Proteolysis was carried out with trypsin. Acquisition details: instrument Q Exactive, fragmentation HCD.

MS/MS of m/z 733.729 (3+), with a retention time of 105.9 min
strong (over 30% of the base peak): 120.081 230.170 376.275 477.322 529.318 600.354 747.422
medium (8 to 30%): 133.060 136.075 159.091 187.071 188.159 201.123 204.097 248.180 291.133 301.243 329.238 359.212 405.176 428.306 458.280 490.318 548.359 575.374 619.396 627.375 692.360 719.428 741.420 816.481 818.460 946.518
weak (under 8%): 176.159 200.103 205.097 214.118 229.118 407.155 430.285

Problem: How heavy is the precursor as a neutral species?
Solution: 2198.165 Da, where the mass equals 3 times (m/z − 1.00728).

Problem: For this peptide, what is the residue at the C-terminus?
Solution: That is lysine (K).

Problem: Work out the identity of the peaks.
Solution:
cleaved tag	230.170
F immonium	120.081
b4	600.354
y1	376.275
b5	747.422
b3	529.318
y2	477.322
y3	548.359
b1	359.212
b6	818.460
b2	458.280
b7	946.518
y4	619.396
int. DL-28	201.123
int. DA	187.071
a5	719.428
int. AQ	200.103
int. FG	205.097
int. DL	229.118
a2	430.285
int. FGSD	407.155

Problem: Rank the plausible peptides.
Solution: [TMT6plex]-EVAAFAQFGSDLDAATK[TMT6plex] [99%]

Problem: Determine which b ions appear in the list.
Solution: b1, b2, b3, b4, b5, b6 and b7.

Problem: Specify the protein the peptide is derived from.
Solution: ATP synthase subunit alpha (atp-1, A0A2C5WZ51, Ceratocystis fimbriata), residues 440 to 456.

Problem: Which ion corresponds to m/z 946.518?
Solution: At m/z 946.518 the ion is b7, which denotes the first 7 residues (EVAAFAQ), charge 1+.

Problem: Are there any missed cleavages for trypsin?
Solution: None present.